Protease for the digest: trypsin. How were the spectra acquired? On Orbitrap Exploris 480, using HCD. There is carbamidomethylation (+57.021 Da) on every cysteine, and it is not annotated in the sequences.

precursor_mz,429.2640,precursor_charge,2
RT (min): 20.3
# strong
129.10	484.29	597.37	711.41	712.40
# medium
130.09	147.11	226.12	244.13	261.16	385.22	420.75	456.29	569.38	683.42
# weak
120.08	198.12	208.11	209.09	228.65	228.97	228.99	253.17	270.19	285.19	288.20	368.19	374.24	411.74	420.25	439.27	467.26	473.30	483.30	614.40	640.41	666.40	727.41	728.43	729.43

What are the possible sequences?
LRDVLNK [very strong, 99%]

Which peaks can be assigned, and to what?
129.10 -> y1-H2O, 130.09 -> y1-NH3, 147.11 -> y1, 244.13 -> y2-NH3, 253.17 -> b2-NH3, 261.16 -> y2, 270.19 -> b2, 368.19 -> b3-NH3, 374.24 -> y3, 385.22 -> b3, 420.25 -> parent-H2O^2, 420.75 -> parent-NH3^2, 456.29 -> a4, 467.26 -> b4-NH3, 473.30 -> y4, 484.29 -> b4, 569.38 -> a5, 597.37 -> b5, 683.42 -> a6, 711.41 -> b6, 727.41 -> y6-NH3

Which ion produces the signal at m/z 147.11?
At m/z 147.11: y1, corresponding to the last residue (K), charge 1+.

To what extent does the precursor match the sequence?
Error +0.5 ppm vs. calculated m/z 429.2638.

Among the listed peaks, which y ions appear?
y1, y2, y3 and y4.